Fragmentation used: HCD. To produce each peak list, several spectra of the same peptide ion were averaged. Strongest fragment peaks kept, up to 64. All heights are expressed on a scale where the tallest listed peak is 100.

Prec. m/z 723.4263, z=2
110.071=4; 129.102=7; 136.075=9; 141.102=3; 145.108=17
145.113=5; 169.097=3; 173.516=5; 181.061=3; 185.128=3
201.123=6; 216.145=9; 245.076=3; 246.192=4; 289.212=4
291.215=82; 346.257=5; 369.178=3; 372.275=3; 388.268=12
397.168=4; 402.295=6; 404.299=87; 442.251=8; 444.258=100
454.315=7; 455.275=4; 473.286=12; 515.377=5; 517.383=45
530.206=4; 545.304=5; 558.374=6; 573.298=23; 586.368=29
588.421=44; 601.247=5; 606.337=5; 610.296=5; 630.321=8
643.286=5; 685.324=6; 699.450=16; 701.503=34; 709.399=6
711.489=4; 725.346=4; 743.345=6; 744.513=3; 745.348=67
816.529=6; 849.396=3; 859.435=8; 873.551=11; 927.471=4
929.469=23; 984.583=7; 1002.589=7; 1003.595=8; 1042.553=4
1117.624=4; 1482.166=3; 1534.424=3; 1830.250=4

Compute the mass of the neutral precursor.
1444.838 Da; that is (m/z − 1.00728) times 2.

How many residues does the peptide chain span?
The peptide has 11 residues.

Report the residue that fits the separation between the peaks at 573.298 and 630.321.
The residue matching the gap of 57.023 is glycine (G), residue mass 57.021.

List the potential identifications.
(itraq4)-ALDEGDIALLK(itraq4)
Posterior probability: 99%

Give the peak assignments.
- 444.26: b3
- 404.30: y2
- 291.22: y1
- 745.35: b6
- 517.38: y3
- 588.42: y4
- 701.50: y5
- 573.30: b4
- 929.47: b8
- 145.11: intact tag
- 873.55: y7
- 216.15: b1
- 1003.60: y8 13C
- 630.32: b5
- 1002.59: y8
- 984.58: y8-H2O
- 816.53: y6
- 545.30: a4
- 1117.62: y9
- 1042.55: b9
- 185.13: internal IA
- 245.08: internal DE